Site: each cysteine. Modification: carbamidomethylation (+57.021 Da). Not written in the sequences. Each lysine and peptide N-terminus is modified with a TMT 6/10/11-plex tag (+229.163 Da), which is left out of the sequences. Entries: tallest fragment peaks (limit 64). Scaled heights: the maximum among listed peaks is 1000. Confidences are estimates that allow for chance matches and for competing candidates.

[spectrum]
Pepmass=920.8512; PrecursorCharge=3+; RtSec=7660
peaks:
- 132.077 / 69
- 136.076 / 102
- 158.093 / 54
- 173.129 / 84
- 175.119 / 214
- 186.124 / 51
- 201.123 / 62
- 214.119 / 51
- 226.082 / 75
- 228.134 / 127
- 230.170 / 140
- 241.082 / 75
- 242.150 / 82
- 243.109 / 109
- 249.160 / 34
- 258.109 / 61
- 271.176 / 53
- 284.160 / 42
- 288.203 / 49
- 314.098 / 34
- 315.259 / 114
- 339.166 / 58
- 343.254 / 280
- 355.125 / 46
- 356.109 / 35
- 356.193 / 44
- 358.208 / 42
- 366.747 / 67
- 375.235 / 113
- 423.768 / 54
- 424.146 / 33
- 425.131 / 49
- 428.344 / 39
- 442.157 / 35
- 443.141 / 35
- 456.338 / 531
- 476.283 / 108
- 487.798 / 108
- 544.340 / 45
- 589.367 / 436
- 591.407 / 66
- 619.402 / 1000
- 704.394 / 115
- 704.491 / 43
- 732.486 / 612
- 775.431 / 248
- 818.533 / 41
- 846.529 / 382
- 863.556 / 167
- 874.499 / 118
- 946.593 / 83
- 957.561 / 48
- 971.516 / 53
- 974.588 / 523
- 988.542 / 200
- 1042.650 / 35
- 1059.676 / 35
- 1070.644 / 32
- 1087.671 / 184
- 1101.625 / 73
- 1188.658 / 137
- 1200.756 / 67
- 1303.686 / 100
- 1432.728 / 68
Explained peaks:
mz,ion
175.119,y1
288.203,y2
375.235,y3
476.283,y4
589.367,y5
704.394,y6
775.431,y7
874.499,y8
988.542,y9
1101.625,y10
1188.658,y11
1303.686,y12
1432.728,y13
343.254,b1
456.338,b2
619.402,b3
732.486,b4
846.529,b5
974.588,b6
1087.671,b7
1200.756,b8
158.093,y1-17
271.176,y2-17
358.208,y3-17
971.516,y9-17
957.561,b6-17
1070.644,b7-17
315.259,a1
428.344,a2
591.407,a3
704.491,a4
818.533,a5
946.593,a6
1059.676,a7
173.129,SL-28 internal
186.124,NV-28 internal
201.123,SL internal
214.119,NV internal
228.134,LN internal
242.150,QL internal
243.109,NQ internal
258.109,QE internal
356.193,LNQ internal
136.076,immonium Y
230.170,cleaved tag
Possible sequences:
1. IIYLNQLLQEDSLNVADLTSLR | 99%
Elemental formula: C120[13C]4H207N30[15N]O39
Theoretical neutral mass: 2759.5272 Da
Matched intensity: 87%
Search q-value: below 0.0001
From protein: Proteasome activator complex subunit 2 (PSME2, Q9UL46)
Position in protein: 40-61
Order not fixed by the main ion series: none

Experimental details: organism=Homo sapiens. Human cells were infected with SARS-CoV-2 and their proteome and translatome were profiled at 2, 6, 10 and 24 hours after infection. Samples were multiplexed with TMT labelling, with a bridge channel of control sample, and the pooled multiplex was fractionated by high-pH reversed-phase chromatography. Conditions of this sample: run type: fraction series; material: cells; fraction: 6. Cleaved with trypsin. Note that the data were acquired on Q Exactive HF with HCD fragmentation.